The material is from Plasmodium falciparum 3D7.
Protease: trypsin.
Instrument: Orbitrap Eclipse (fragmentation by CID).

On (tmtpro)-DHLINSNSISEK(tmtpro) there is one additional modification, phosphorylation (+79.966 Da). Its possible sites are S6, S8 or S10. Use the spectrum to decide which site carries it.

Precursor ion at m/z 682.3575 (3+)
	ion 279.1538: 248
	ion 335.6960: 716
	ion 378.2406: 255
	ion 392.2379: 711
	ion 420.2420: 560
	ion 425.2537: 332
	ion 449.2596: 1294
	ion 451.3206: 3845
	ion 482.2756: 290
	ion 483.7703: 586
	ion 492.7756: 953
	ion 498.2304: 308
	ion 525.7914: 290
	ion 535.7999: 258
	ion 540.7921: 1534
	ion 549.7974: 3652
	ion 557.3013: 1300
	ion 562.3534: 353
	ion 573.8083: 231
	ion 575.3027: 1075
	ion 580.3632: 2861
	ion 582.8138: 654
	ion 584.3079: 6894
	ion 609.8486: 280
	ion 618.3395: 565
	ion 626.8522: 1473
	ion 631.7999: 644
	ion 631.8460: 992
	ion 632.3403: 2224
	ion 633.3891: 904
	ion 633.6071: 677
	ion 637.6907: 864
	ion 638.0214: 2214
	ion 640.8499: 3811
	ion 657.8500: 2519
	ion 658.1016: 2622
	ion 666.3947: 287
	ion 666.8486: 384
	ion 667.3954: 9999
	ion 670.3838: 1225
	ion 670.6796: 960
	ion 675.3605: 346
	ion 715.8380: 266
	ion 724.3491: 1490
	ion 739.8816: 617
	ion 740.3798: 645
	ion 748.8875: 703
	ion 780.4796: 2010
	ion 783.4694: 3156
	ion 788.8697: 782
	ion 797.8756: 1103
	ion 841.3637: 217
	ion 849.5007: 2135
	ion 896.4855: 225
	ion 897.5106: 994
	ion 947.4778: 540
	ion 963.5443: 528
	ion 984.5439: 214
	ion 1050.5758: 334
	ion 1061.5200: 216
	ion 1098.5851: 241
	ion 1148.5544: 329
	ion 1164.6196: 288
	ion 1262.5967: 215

Localization to S8 is in line with b6(2+) at 492.7756, b7(2+) at 549.7974 and y5 at 947.4778; localization to S6 is not. S8 fits y3 at 667.3954 and y4 at 780.4796; the alternative, S10, fails to. The modification resides on S8; written in full, (tmtpro)-DHLINSNS(ph)ISEK(tmtpro).

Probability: 0.99
Marked peaks:
279.1538 → b2(2+)
335.6960 → b3(2+)
392.2379 → b4(2+)
420.2420 → b1
425.2537 → y5-98(2+)
449.2596 → b5(2+)
451.3206 → y1
482.2756 → y6-98(2+)
483.7703 → b6-18(2+)
492.7756 → b6(2+)
525.7914 → y7-98(2+)
540.7921 → b7-18(2+)
549.7974 → b7(2+)
557.3013 → b2
562.3534 → y2-18
580.3632 → y2
582.8138 → y8-98(2+)
584.3079 → b8-98(2+)
631.7999 → y8(2+)
640.8499 → b9-98(2+)
667.3954 → y3
670.3838 → b3
724.3491 → b10-18(2+)
748.8875 → b11-98(2+)
780.4796 → y4
783.4694 → b4
788.8697 → b11-18(2+)
797.8756 → b11(2+)
849.5007 → y5-98
897.5106 → b5
947.4778 → y5
963.5443 → y6-98
984.5439 → b6
1050.5758 → y7-98
1061.5200 → y6
1098.5851 → b7
1148.5544 → y7
1164.6196 → y8-98
1262.5967 → y8